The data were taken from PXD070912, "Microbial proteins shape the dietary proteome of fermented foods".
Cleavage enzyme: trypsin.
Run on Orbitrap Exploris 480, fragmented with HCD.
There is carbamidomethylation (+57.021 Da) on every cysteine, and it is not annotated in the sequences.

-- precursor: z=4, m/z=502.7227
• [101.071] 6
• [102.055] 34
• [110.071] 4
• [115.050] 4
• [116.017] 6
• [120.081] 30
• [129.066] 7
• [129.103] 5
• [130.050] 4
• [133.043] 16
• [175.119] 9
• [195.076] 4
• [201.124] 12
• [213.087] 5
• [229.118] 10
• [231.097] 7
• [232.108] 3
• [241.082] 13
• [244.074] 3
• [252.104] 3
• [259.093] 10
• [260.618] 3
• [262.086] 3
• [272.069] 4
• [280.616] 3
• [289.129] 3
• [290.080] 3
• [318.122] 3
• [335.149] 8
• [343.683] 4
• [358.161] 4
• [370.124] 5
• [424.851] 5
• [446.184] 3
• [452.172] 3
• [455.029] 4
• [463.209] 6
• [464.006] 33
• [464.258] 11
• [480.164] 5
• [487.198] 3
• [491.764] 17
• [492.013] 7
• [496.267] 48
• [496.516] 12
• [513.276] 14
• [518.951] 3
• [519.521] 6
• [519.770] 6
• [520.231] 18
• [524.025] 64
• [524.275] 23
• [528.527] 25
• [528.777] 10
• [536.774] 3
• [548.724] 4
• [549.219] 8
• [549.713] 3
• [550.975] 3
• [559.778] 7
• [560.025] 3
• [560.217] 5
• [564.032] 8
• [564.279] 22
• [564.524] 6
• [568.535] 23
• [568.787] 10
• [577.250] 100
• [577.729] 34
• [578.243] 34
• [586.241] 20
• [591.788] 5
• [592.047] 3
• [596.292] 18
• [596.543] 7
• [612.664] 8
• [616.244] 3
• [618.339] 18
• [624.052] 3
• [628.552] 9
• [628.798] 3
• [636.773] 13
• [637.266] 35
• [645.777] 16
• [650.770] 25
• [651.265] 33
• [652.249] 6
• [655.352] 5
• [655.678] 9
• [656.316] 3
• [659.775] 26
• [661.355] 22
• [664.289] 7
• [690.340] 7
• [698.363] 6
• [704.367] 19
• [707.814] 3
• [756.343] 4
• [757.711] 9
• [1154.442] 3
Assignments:
101.071,a1
110.071,immonium H
120.081,immonium F
133.043,immonium C(cam)
175.119,y1
232.108,y3^2
252.104,y4-17^2
260.618,y4^2
272.069,b2-17
280.616,y5-17^2
289.129,y5^2
318.122,y2-17
335.149,y2
446.184,y3-17
463.209,y3
480.164,b4-17
520.231,y4
548.724,b9-18^2
549.219,b9-17^2
577.250,y5
577.729,b10-17^2
586.241,b10^2
650.770,b11-18^2
651.265,b11-17^2
659.775,b11^2
690.340,y6
756.343,y13^2
1154.442,b10-17
Match: QCAHVCRSDGFIGGQCR
Estimated probability: 0.99
Elemental formula: C79H126N30O26S3 | Theoretical neutral mass: 2006.8622 Da | Error: -0.2 ppm | Intensity explained: 33% | Bonds covered: 8 of 16 | Precursor neutral mass: 2006.862 Da